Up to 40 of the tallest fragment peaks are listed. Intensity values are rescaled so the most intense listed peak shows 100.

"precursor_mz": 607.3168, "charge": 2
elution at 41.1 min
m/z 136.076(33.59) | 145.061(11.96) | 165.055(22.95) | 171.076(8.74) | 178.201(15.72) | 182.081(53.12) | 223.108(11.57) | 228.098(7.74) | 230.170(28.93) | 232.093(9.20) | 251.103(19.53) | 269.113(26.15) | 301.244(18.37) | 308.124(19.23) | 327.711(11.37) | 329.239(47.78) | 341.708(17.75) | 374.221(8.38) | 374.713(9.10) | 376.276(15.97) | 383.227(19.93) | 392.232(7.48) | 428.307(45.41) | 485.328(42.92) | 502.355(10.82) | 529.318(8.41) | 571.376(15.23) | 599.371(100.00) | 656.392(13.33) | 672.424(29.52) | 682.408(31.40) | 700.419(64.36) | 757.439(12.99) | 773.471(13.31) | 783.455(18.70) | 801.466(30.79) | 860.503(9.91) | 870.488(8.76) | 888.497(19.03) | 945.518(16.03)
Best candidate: (tmt)-VVGNTTSGSY
Conf.: 0.99
Formula: C49[13C]4H85N12[15N]O19
Theoretical neutral mass: 1212.6189 Da
Precursor mass error: +0.1 ppm
Matched intensity: 78%
Neutral mass: 1212.619 Da
Peaks accounted for: 182.081 (y1 +Y), 269.113 (y2 +S), 329.239 (b1 +(tmt)-V), 428.307 (b2 +V), 485.328 (b3 +G), 599.371 (b4 +N), 700.419 (b5 +T), 801.466 (b6 +T), 888.497 (b7 +S), 945.518 (b8 +G), 251.103 (y2-H2O), 308.124 (y3-H2O), 682.408 (b5-H2O), 783.455 (b6-H2O), 870.488 (b7-H2O), 301.244 (a1), 571.376 (a4), 672.424 (a5), 773.471 (a6), 860.503 (a7), 145.061 (internal SG), 232.093 (internal SGS), 136.076 (Imm-Y), 230.170 (tag ion)

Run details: The sample derives from Mus musculus. Sample details: run type: fraction series; material: liver; genotype: Hlcs floxed; time: 24 h fasted; tmt mix: eGFP-injected control and iCre-injected Hlcs liver knockout; fraction: 18. The digestion used trypsin. Setup: Orbitrap Fusion Lumos, HCD.